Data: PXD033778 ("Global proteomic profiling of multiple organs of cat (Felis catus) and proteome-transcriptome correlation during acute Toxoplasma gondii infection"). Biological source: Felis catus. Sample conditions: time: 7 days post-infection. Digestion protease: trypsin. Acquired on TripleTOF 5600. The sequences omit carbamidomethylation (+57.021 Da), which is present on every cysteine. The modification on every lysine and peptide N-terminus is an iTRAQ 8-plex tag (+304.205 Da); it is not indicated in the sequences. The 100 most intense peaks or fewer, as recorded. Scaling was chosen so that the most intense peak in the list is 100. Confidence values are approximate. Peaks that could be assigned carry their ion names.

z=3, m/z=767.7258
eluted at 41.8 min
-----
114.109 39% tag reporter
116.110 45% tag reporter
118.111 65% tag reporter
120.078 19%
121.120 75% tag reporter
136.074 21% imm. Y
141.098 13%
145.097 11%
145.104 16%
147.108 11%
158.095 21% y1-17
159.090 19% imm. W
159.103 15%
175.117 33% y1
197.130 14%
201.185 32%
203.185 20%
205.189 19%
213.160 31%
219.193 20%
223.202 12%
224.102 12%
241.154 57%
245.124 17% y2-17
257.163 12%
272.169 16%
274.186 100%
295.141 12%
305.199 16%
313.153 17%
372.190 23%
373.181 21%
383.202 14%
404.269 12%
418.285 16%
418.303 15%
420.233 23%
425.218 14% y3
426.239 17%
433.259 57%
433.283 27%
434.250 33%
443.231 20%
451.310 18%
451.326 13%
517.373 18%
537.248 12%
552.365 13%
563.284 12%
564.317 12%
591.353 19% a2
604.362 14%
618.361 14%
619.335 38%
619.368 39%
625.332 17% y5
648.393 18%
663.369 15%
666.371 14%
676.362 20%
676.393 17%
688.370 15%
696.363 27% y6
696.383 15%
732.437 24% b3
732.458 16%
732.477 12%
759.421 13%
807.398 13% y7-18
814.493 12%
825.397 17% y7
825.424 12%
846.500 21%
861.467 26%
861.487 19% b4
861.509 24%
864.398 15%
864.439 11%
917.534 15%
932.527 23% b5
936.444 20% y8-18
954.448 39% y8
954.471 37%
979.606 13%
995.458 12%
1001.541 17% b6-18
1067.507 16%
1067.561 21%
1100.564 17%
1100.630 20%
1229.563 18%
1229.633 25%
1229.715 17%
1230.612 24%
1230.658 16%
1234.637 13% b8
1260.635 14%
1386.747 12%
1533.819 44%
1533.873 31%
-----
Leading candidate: QWLEASSQLEEASIYSR
Chance of being right: 99%
Error: -1.6 ppm
Cleavages seen: 10 of 16
Protein: Phosphatidylserine lipase ABHD16A (ABHD16A, A0ABI7ZHX2)
Measured neutral mass: 2300.156 Da